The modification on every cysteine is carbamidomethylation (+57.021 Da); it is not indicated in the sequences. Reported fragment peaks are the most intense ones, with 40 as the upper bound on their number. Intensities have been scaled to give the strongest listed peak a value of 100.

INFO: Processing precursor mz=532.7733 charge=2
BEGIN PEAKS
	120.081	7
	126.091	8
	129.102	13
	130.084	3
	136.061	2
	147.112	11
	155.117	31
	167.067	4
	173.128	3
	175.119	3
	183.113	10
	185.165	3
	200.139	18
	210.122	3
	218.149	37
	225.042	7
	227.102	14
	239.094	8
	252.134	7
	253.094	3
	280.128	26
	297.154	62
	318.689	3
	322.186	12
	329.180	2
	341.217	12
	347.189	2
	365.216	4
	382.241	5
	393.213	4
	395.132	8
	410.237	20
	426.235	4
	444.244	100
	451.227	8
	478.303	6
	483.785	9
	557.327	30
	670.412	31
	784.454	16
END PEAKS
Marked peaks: 147.112 y1 +K | 218.149 y2 +A | 347.189 y3 +E | 444.244 y4 +P | 557.327 y5 +L | 670.412 y6 +L | 784.454 y7 +N | 395.132 b3 +S(ph)LN | 129.102 y1-H2O | 130.084 y1-NH3 | 200.139 y2-H2O | 329.180 y3-H2O | 426.235 y4-H2O | 183.113 b2-H3PO4 | 297.154 b3-H3PO4 | 410.237 b4-H3PO4 | 253.094 a2 | 483.785 precursor-H3PO4 2+ | 227.102 int. PE | 341.217 int. LNL
ID: S(ph)LNLLPEAK
ID confidence: 99%
Chemical formula: C44H78N11O17P; Calculated mass: 1063.5315 Da; Explained intensity: 72%; Backbone bonds with an ion: 7 of 8; Protein: Amyloid-beta A4 precursor protein-binding family A member 2 (APBA2, Q99767); Stretches of unproven order: S1-L2

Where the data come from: The sample is from Homo sapiens. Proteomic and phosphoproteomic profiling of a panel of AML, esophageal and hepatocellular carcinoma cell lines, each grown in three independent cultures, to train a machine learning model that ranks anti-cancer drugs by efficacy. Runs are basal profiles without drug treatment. Sample details: material: cancer cell line. The protein sample was treated with trypsin for digestion. MS instrument: Q Exactive Plus.